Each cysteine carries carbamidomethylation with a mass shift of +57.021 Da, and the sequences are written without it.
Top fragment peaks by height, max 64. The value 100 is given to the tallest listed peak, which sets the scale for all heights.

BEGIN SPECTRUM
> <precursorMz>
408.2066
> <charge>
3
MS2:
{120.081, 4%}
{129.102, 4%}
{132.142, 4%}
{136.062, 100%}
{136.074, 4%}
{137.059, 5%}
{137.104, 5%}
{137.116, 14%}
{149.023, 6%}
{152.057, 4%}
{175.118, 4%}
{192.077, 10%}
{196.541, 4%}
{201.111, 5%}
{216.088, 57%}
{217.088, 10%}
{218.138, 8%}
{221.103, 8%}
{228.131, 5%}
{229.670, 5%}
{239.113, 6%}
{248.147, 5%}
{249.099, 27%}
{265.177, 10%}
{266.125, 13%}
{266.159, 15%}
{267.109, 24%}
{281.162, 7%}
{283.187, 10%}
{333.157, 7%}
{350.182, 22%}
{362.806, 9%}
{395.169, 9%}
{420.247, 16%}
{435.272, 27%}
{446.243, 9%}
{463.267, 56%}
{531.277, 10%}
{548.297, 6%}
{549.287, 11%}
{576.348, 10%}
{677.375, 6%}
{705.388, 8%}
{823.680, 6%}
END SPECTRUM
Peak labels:
ion	m/z
y2 +QK(+8)	283.187
y3 +H	420.247
y4 +E	549.287
b2 +NR(+10)	281.162
y1-H2O	137.116
y2-H2O	265.177
y2-NH3	266.159
y4-H2O	531.277
b3-H3PO4	350.182
b4-H3PO4	463.267
b5-H3PO4	576.348
b6-H3PO4	705.388
internal-EHQ	395.169
Interpretation: NR(+10)S(ph)LIEHQK(+8) (prob. 99%)
Theoretical neutral mass: 1221.5986 Da
Precursor error: -0.5 ppm
Intensity explained: 33%
Protein: Zinc finger protein with KRAB and SCAN domains 4 (ZKSCAN4, Q969J2)
Location: 499-507
Observed mass: 1221.598 Da
Order not shown by the fragments: N1-R2, S3-I5, Q8-K9

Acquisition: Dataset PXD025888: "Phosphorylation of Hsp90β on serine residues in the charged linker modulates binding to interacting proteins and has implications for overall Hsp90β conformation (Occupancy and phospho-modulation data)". The sample was obtained from Homo sapiens. MS/MS acquired on Orbitrap Fusion.